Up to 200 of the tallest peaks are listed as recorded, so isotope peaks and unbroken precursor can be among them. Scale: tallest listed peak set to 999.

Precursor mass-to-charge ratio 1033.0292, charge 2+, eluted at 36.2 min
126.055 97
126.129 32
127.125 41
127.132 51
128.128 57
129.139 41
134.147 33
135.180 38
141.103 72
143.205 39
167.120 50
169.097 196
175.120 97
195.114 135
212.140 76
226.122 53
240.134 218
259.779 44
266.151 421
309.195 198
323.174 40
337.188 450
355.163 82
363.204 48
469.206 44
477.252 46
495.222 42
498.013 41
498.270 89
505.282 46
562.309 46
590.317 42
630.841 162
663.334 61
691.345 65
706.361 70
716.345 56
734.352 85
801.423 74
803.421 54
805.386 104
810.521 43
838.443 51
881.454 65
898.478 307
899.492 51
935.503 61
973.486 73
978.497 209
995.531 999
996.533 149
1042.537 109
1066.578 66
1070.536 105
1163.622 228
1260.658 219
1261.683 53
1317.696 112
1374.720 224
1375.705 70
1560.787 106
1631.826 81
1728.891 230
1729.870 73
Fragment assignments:
141.103	internal-PA-CO
167.120	a2
169.097	internal-PA
175.120	y1
195.114	b2
226.122	internal-PAG
240.134	internal-PAA
266.151	b3
309.195	a4
323.174	internal-GPPA
337.188	b4
355.163	internal-PAGE
363.204	internal-PPAP
469.206	internal-PAGEGG
505.282	b6
562.309	b7
630.841	y12^2
691.345	b8
801.423	y7
805.386	b10
881.454	y8-NH3
898.478	y8
978.497	y9-NH3
995.531	y9
996.533	y9 M+1
1042.537	a13
1066.578	y10
1070.536	b13
1163.622	y11
1317.696	y13
1374.720	y14
1560.787	y16
1631.826	y17
1728.891	y18
First choice: PPAAPAGEGGPPAPPPNLTSNR
Chance of being right: 99%
Mods: none
Monoisotopic mass: 2064.0389 Da
Matched intensity: 75%
Bonds covered: 15 of 21
Protein match: Vesicle-associated membrane protein 2 (Vamp2, P63044)
Residues: 9-30
Species: Mus musculus
Measured neutral mass: 2064.044 Da
Peptide ends: one end was not made by the enzyme

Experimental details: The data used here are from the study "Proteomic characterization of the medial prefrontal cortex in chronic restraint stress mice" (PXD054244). In terms of species, the sample is from Mus musculus. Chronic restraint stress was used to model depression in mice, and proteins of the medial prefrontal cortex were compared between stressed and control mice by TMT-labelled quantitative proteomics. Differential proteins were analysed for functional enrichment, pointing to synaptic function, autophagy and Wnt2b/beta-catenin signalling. Enzymatic digestion was performed using trypsin. The peptides were measured on Orbitrap Fusion Lumos.